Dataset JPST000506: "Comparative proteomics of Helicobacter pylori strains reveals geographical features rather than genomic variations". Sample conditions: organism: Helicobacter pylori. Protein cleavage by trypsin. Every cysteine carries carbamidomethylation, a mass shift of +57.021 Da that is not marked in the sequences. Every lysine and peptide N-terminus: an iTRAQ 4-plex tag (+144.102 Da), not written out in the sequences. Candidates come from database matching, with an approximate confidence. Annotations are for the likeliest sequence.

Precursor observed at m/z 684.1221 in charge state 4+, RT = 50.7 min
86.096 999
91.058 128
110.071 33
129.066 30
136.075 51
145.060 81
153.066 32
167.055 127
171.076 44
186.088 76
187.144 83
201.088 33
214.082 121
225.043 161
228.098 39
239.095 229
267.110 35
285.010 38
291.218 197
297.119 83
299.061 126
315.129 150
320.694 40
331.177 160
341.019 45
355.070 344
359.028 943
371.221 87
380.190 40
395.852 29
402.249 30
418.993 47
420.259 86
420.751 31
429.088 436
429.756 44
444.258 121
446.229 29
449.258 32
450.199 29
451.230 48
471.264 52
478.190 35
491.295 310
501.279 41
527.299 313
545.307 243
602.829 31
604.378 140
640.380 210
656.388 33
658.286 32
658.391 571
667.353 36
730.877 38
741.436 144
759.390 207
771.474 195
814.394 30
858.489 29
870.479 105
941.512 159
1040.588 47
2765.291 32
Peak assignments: {"86.10": "imm L/I", "110.07": "imm H", "129.07": "internal-GA", "136.08": "imm Y", "145.06": "internal-SG", "186.09": "internal-GGA", "201.09": "internal-AE", "267.11": "internal-EH", "291.22": "y1", "315.13": "internal-GGAE", "331.18": "b2", "371.22": "y5²⁺", "402.25": "y2-H2O", "420.26": "y2", "444.26": "b3", "451.23": "internal-AEHL", "471.26": "y7²⁺", "491.30": "y3", "527.30": "b4-H2O", "545.31": "b4", "604.38": "y4", "640.38": "b5-H2O", "658.39": "b5", "730.88": "y12²⁺", "741.44": "y5", "759.39": "y13²⁺", "771.47": "b6", "870.48": "y6", "941.51": "y7", "1040.59": "y8"}
Best candidate: ADITLISGSTLGGAEYVAEHLAEK
Confidence: almost certain
Mods: only the fixed ones; Calculated mass: 2732.4476 Da; Precursor mass error: +4.3 ppm; Explained intensity: 58%; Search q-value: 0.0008; Precursor neutral mass: 2732.459 Da; Order taken from the database: A1-D2, S7-L11, G13-Y16